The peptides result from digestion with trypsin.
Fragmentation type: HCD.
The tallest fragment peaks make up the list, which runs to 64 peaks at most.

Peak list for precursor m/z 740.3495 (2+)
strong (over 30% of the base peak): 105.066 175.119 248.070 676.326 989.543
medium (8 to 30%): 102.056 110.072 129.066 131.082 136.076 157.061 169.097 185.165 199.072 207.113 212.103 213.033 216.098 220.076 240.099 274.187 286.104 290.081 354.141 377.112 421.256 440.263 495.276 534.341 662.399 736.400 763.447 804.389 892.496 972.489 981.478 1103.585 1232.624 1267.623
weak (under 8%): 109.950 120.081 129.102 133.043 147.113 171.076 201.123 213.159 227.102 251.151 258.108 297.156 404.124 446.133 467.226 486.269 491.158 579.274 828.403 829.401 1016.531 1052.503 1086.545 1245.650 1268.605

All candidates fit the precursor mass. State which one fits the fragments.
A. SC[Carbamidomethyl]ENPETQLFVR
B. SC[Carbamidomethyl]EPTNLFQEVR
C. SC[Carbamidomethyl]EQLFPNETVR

SC[Carbamidomethyl]ENPETQLFVR, labeled A. Matched fragment ions of the b and y series: 14 for A, 6 for B and 6 for C.

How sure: very strong, 99%
Assignments: 175.119 = y1+; 274.187 = y2+; 421.256 = y3+; 534.341 = y4+; 662.399 = y5+; 763.447 = y6+; 892.496 = y7+; 989.543 = y8+; 495.276 = y8++; 1103.585 = y9+; 1232.624 = y10+; 248.070 = b2+; 377.112 = b3+; 491.158 = b4+; 486.269 = y8-H2O++; 220.076 = a2+; 212.103 = internal-NP; 227.102 = internal-PE; 290.081 = internal-C[Carbamidomethyl]E; 404.124 = internal-C[Carbamidomethyl]EN; 102.056 = immonium E; 120.081 = immonium F; 133.043 = immonium C(cam)